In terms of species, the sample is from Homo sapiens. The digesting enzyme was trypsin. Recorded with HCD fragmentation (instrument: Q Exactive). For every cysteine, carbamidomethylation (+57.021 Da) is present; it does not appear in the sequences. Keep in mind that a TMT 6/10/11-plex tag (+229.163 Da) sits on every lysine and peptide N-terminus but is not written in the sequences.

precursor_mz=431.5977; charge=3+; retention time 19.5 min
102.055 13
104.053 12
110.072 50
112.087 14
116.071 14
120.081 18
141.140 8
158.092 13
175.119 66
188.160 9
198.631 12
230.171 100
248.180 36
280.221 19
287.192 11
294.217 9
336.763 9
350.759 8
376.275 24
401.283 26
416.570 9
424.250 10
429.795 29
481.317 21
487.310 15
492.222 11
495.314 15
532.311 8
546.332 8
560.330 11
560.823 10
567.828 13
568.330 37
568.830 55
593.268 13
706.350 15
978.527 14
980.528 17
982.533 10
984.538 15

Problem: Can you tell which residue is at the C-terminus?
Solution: Arginine (R).

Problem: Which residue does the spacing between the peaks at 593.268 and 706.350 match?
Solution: The gap comes to 113.082. The residue that fits is leucine or isoleucine (L/I), residue mass 113.084.

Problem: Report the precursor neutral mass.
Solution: The neutral mass is 1291.771 Da, from (m/z − 1.00728) × 3.

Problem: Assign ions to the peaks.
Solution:
* 102.06 = immonium E
* 104.05 = immonium M
* 112.09 = immonium R-NH3
* 158.09 = y1-NH3
* 175.12 = y1
* 230.17 = tag ion
* 294.22 = b1++
* 350.76 = b2++
* 401.28 = b3++
* 429.80 = b4++
* 492.22 = y4
* 495.31 = b5++
* 593.27 = y5
* 706.35 = y6

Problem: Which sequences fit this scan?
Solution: KLTGMER (99%)

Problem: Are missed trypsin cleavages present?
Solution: 1, namely after K1.

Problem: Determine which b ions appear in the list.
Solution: b1, b2, b3, b4 and b5.

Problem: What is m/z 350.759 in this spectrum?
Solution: m/z 350.759: b2++, the first 2 residues (KL), charge 2+.

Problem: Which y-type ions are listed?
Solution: y1, y4, y5 and y6.